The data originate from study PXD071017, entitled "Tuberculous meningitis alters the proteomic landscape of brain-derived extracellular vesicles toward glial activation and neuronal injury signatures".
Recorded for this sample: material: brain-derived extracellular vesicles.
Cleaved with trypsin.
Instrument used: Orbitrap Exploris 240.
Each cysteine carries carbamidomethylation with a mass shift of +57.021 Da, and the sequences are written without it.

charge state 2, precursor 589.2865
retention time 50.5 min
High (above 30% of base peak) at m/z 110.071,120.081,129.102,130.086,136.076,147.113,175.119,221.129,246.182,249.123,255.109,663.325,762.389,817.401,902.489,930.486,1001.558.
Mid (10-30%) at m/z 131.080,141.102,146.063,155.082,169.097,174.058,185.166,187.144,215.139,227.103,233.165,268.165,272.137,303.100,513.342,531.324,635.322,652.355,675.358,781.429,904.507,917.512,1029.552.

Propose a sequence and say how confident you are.
(ac)-MELSSHYLR [0.99]

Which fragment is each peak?
136.076 Imm-Y, 175.119 y1, 110.071 Imm-H, 762.389 y6, 146.063 a1, 174.058 b1, 675.358 y5, 303.100 b2
Probably mixed in: DRPFFPGLVK, 2+, precursor 588.33. Ions: 147.113 y1, 246.182 y2, 272.137 b2, 513.342 y5, 663.325 b5, 817.401 b7, 930.486 b8, 1029.552 b9